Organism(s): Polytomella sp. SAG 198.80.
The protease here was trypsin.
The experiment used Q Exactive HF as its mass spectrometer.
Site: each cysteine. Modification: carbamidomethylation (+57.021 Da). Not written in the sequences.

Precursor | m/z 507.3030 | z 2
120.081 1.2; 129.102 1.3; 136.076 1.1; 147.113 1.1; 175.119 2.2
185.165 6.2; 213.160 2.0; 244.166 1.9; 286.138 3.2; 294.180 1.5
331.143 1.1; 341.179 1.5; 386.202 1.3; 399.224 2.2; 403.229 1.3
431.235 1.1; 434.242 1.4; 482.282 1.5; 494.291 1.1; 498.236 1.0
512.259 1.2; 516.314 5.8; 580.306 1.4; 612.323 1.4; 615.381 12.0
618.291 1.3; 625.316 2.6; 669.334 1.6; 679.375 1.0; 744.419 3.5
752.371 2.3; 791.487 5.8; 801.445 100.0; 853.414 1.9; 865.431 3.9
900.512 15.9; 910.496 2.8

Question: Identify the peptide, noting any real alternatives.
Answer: LVGEVLVER
Estimated confidence: almost certain, 99%

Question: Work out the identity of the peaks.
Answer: {"801.445": "y(7)", "900.512": "y(8)", "615.381": "y(5)", "185.165": "a(2)", "516.314": "y(4)", "744.419": "y(6)", "286.138": "int(VGE)", "399.224": "b(4)", "175.119": "y(1)", "213.160": "b(2)", "403.229": "y(3)", "386.202": "y(3)-NH3"}

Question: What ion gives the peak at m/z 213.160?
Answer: At m/z 213.160: b(2), corresponding to the first 2 residues (LV), charge 1+.

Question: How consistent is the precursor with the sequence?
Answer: By calculation the m/z is 507.3031, which means an error of -0.2 ppm.

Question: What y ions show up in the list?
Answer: y1, y3, y4, y5, y6, y7 and y8.